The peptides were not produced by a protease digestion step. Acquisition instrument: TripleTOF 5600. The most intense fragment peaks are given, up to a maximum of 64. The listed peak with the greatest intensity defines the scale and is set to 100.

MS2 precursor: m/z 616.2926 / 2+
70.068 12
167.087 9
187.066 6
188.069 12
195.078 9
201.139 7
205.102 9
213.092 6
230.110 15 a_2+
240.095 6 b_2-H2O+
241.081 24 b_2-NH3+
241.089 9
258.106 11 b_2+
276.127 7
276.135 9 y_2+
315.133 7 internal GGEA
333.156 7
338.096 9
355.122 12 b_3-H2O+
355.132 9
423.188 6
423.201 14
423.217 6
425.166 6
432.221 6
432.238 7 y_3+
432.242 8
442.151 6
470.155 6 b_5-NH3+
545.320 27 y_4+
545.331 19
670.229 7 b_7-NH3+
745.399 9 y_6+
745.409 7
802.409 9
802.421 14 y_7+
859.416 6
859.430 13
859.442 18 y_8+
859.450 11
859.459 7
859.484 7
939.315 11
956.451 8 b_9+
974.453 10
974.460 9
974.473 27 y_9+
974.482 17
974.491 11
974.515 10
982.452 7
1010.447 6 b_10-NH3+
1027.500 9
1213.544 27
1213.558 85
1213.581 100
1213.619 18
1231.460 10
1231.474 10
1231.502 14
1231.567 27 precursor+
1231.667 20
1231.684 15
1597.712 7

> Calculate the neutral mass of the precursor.
1230.571 Da [(m/z − 1.00728) × 2].

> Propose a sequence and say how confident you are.
* QEDGGEALRAW [99%]

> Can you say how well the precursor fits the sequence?
m/z calculated: 616.2887. Resulting error: +6.3 ppm.

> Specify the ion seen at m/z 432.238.
At m/z 432.238: y_3+, corresponding to the last 3 residues (RAW), charge 1+.